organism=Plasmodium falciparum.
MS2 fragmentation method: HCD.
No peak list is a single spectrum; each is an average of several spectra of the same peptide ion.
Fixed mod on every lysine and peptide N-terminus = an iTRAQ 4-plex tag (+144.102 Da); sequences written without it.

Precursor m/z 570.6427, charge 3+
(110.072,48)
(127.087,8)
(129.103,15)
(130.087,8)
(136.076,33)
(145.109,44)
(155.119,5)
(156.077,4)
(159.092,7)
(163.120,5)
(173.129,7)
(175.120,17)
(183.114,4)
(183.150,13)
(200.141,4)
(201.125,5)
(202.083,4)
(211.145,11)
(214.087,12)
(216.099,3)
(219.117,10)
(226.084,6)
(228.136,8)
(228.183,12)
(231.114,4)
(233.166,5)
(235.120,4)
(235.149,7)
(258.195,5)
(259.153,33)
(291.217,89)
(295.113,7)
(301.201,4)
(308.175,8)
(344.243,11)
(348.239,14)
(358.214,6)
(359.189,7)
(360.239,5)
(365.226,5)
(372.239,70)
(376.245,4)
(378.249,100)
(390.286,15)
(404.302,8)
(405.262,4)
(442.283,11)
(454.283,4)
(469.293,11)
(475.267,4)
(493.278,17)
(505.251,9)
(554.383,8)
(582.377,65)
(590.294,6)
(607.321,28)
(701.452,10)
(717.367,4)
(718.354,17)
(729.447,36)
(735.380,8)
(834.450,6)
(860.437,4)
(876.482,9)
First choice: NIPLFM(+15.99)VQNDSK
Confidence: 99%
Modifications: oxidation on M6
Calculated monoisotopic mass: 1708.9062 Da
Explained intensity: 67%
Bonds covered: 11 of 11
Source protein: Small ribosomal subunit protein eS12 (RPS12, O97249)
Protein positions: 80-91
Species: Plasmodium falciparum
Interpreted peaks: whole tag = 145.109; internal IP-CO = 183.150; internal VQ-CO = 200.141; internal IP = 211.145; internal VQ = 228.136; b1 = 259.153; y1 = 291.217; internal FM(+15.99) = 295.113; a2 = 344.243; internal PLF = 358.214; y5-H2O^2 = 359.189; y2-H2O = 360.239; b2 = 372.239; y2 = 378.249; b3 = 469.293; y3-H2O = 475.267; y3 = 493.278; internal PLFM(+15.99) = 505.251; a4 = 554.383; b4 = 582.377; y4-NH3 = 590.294; y4 = 607.321; a5 = 701.452; y5-H2O = 717.367; y5-NH3 = 718.354; b5 = 729.447; y5 = 735.380; y6 = 834.450; b6 = 876.482